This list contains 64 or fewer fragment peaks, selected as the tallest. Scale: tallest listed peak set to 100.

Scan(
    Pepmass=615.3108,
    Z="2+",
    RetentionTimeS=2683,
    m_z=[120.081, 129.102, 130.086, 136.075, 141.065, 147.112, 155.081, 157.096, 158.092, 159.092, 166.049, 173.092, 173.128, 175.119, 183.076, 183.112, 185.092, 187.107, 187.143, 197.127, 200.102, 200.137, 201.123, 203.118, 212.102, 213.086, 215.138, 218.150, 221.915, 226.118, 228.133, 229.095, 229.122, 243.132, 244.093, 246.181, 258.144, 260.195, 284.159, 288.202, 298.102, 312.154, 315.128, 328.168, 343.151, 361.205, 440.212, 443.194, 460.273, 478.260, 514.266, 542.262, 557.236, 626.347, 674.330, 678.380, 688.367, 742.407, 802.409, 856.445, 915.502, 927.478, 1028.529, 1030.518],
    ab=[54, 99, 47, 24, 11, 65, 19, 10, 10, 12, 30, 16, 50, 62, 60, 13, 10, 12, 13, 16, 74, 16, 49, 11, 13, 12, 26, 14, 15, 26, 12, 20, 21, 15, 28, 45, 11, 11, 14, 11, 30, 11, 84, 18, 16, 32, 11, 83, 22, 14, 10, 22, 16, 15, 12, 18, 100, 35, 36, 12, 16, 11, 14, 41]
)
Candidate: AQN[Deamidated]LNPMVDVK (prob. 99%)
Modifications: deamidation on N3
Elemental formula: C52H88N14O18S
Theoretical neutral mass: 1228.6122 Da
Precursor mass error: -4.2 ppm
Matched intensity: 50%
Backbone bonds with an ion: 8 of 10
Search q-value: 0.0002
Protein match: SUMO-activating enzyme subunit 1 (Sae1, Q9R1T2)
Protein positions: 103-113
Taxon: Mus musculus
What each peak is: y1 = 147.112, y2 = 246.181, y3 = 361.205, y4 = 460.273, y6 = 688.367, y7 = 802.409, y8 = 915.502, y9 = 1030.518, b2 = 200.102, b3 = 315.128, b5 = 542.262, y1-H2O = 129.102, y1-NH3 = 130.086, b2-NH3 = 183.076, b3-NH3 = 298.102, internal PMV = 328.168, internal N[Deamidated]LNP = 440.212, internal PMVD = 443.194

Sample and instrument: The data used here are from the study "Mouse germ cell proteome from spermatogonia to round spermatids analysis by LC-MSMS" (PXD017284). Origin (species): Mus musculus. Experimental condition: material: male germ cells; fraction: fraction 1. Proteins were cut into peptides with trypsin. The instrument was Q Exactive HF, and the fragmentation method was HCD.